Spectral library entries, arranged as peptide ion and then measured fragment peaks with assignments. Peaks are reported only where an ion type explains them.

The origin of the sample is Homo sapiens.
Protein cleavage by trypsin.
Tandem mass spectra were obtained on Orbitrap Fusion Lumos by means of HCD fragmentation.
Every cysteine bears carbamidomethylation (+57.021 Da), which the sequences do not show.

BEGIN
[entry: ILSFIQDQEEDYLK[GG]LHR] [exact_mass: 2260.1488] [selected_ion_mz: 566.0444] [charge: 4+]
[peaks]
207.112  100 <internal SF-CO>, 835.893  84 <y12-NH3^2>, 199.180  83 <a2>, 425.264  78 <y3>, 667.398  76 <y4>, 780.878  62 <y11^2 M+1>, 312.178  56 <y2>, 175.119  55 <y1>, 780.372  52 <y11^2>, 227.175  51 <b2>
235.107  45 <internal SF>, 714.349  45 <y10-NH3^2>, 314.206  41 <b3>, 594.312  41 <y8^2>, 296.198  37 <b3-H2O>, 1058.577  37 <y7>, 443.268  37 <b4-H2O>, 1187.596  36 <y8>, 433.277  35 <a4>, 900.938  34 <y13^2>
649.832  33 <y9-H2O^2>, 461.276  31 <b4>, 244.092  31 <internal QD>, 242.151  28 <internal IQ>, 658.840  26 <y9^2>, 943.546  26 <y6>
END
Reliability: very high

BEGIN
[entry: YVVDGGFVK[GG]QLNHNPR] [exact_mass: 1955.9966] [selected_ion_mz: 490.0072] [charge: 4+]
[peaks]
235.144  100 <a2>, 798.407  83 <y13^2>, 740.894  53 <y12^2>, 560.803  46 <y8^2>, 272.172  33 <y2>, 610.337  33 <y9^2>, 878.461  24 <y7>, 523.275  24 <y4>, 263.139  23 <b2>, 732.377  19 <y12-NH3^2>
637.316  18 <y5>, 750.403  16 <y6>, 1120.596  16 <y8>, 386.215  16 <y3>, 683.876  14 <y10^2>, 712.380  13 <y11^2>, 789.407  13 <y13-H2O^2>, 187.107  13 <internal VD-CO>, 789.897  12 <y13-NH3^2>, 215.102  12 <internal VD>
456.250  11 <y10^3>, 848.452  11 <y14^2 M+1>, 175.119  11 <y1>, 377.145  10 <internal DGGF>, 484.286  9 <internal K[GG]QL>, 601.830  8 <y9-NH3^2>, 439.736  7 <y7^2>, 847.948  6 <y14^2>, 675.356  6 <y10-NH3^2>, 431.219  6 <y7-NH3^2>
230.077  6 <internal DGG>, 173.055  5 <internal DG>
END
Reliability: very high

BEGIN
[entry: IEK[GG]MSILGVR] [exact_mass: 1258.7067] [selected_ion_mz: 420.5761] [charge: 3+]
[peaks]
444.293  100 <y4>, 331.209  88 <y3>, 175.118  30 <y1>, 644.412  19 <y6>, 557.375  16 <y5>, 243.134  16 <b2>, 215.138  13 <a2>, 314.181  13 <y3-NH3>, 461.217  12 <internal K[GG]MS>, 427.267  11 <y4-NH3>
201.124  7 <internal SI>, 274.185  6 <y2>
END
Reliability: very high